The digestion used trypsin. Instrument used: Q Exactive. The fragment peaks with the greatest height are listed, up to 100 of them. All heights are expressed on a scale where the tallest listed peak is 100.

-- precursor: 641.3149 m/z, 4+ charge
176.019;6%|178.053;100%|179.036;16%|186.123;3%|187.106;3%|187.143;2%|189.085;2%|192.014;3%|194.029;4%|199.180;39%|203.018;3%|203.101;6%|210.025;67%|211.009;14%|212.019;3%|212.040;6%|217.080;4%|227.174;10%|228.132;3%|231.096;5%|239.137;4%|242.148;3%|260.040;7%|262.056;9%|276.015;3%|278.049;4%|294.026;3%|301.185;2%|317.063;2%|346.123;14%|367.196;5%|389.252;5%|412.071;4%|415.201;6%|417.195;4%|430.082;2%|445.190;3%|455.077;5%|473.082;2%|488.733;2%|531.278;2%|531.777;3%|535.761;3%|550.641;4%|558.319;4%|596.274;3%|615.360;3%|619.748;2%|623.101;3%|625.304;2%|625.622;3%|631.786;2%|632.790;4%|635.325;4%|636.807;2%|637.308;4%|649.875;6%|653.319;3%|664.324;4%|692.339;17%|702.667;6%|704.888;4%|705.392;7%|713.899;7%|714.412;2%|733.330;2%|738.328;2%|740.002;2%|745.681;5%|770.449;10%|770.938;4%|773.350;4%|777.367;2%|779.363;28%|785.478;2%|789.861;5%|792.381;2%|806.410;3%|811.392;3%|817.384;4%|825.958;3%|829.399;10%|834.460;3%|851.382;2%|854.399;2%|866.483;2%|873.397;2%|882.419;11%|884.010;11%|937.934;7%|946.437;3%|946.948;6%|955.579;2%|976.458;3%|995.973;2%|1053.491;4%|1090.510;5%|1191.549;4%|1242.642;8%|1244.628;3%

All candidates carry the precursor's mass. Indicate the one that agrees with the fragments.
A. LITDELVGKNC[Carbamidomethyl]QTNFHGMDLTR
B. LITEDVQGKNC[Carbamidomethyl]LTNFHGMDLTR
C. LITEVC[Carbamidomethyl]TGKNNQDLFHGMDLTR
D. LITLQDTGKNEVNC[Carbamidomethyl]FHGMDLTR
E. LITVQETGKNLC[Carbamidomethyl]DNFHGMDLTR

Select B (LITEDVQGKNC[Carbamidomethyl]LTNFHGMDLTR).

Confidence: near certain
Peak labels:
| m/z | ion |
|---|---|
| 389.252 | y3 |
| 635.325 | y5 |
| 692.339 | y6 |
| 829.399 | y7 |
| 415.201 | y7^2 |
| 976.458 | y8 |
| 488.733 | y8^2 |
| 1090.510 | y9 |
| 1191.549 | y10 |
| 596.274 | y10^2 |
| 789.861 | y13^2 |
| 882.419 | y15^2 |
| 946.437 | y16^2 |
| 995.973 | y17^2 |
| 664.324 | y17^3 |
| 1053.491 | y18^2 |
| 702.667 | y18^3 |
| 745.681 | y19^3 |
| 779.363 | y20^3 |
| 227.174 | b2 |
| 186.123 | y3-H2O^2 |
| 811.392 | y7-H2O |
| 937.934 | y16-NH3^2 |
| 199.180 | a2 |
| 636.807 | precursor-H2O^4 |
| 346.123 | internal TED |
| 445.190 | internal TEDV |